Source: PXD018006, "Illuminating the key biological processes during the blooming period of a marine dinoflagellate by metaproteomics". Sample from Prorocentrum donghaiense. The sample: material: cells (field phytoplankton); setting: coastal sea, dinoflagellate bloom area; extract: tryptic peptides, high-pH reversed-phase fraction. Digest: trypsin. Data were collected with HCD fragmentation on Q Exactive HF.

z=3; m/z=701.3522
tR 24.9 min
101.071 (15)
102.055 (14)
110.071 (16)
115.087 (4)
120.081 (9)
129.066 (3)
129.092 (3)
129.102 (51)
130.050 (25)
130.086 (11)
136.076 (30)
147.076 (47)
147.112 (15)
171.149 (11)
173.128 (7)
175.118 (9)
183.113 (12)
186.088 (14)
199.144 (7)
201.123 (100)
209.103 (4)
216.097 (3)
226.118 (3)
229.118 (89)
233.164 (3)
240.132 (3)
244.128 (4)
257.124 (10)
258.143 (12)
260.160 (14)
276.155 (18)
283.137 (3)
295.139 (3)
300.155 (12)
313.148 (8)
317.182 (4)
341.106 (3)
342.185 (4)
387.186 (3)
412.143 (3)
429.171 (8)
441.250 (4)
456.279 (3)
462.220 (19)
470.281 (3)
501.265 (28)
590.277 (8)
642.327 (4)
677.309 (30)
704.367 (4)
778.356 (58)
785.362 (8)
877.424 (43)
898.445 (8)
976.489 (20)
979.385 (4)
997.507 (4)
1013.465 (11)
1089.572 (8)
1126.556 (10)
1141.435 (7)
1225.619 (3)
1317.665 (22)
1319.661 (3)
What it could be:
1. VEAGQGDKPMIVVTSQGEEK [99%]
Chemical formula: C88H148N24O33S | Error: -0.6 ppm | Protein: Heat shock protein 70 (PCOR1329_LOCUS23347, A0ABN9U669) | Residues: 94-113 | Neutral mass: 2101.035 Da
Annotated peaks:
immonium Q 101.071
immonium E 102.055
int(AG) 129.066
y1-H2O 129.102
y1-NH3 130.086
y1 147.112
int(VV-CO) 171.149
int(GQ) 186.088
int(VV) 199.144
a2 201.123
int(SQ) 216.097
b2 229.118
int(DK) 244.128
int(AGQ) 257.124
y2-H2O 258.143
y2 276.155
b3 300.155
int(PMI) 342.185
y3-H2O 387.186
int(PMIV) 441.250
y4 462.220
int(KPMI) 470.281
y5 590.277
y6 677.309
b14-H2O²⁺ 704.367
y7 778.356
y8 877.424
y9 976.489
b10 1013.465
y10 1089.572
b11 1126.556
b12 1225.619
y12 1317.665